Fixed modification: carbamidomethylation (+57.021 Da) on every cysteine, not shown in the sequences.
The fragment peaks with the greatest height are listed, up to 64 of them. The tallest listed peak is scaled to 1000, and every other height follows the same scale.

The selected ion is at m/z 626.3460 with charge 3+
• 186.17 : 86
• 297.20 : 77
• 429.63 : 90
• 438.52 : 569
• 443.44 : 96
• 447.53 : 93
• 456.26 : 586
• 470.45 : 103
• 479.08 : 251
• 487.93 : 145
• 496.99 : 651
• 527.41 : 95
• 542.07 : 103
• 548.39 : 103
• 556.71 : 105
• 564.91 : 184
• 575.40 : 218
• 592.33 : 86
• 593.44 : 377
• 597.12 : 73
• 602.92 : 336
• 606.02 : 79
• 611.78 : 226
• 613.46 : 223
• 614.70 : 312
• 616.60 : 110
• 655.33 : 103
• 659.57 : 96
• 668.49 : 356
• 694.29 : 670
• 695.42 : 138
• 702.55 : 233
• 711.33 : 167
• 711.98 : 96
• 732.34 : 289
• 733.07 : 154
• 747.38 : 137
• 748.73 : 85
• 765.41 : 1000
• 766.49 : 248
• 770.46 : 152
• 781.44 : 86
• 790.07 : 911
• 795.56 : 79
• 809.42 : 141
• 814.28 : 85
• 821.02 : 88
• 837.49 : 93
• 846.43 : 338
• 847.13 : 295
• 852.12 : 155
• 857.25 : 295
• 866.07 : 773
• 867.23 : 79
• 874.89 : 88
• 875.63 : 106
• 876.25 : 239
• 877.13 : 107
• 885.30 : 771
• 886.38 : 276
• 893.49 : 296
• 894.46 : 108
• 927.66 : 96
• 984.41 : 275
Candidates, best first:
  ANIDKLDDVQATHPVIK (99%)
Modifications: none; Molecular formula: C82H137N23O27; Source protein: Lipoprotein (lp_0473, F9UKV7); Taxon: Lactiplantibacillus plantarum; Precursor neutral mass: 1876.016 Da
Peak assignments: 186.17 (b2) | 297.20 (y5++) | 443.44 (b8++) | 447.53 (y8++) | 456.26 (y4) | 496.99 (y9++) | 556.71 (b10++) | 564.91 (y15+++) | 592.33 (b11++) | 593.44 (y5) | 602.92 (y16+++ or y11-H2O++) | 611.78 (y11++) | 655.33 (b6) | 668.49 (y12++) | 694.29 (y6) | 695.42 (y6 isotope) | 711.33 (b13++) | 732.34 (y13++) | 747.38 (y7-H2O) | 765.41 (y7) | 766.49 (y7 isotope) | 770.46 (b7) | 790.07 (y14++) | 809.42 (b15++) | 846.43 (y15++) | 866.07 (b16++) | 885.30 (b8) | 886.38 (b8 isotope) | 893.49 (y8) | 894.46 (y8 isotope) | 984.41 (b9)

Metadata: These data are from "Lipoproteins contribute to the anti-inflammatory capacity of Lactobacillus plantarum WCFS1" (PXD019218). The material is from Lactiplantibacillus plantarum WCFS1. Lactobacillus plantarum WCFS1 wild type and its lgt (prolipoprotein diacylglyceryl transferase) deletion mutant were compared by proteomics of culture supernatant proteins. The aim was to see how loss of lipoprotein acylation changes the secreted proteins, including release of lipoproteins. Sample conditions: strain: WCFS1; material: culture supernatant proteins; medium: chemically defined medium; extract: TCA precipitation, SDS-PAGE gel slices; genotype: lgt deletion mutant; fraction: gel slice 5. Digest: trypsin. MS2 spectra: CID, acquired on LTQ Orbitrap. Fragment tolerance: 0.5 m/z.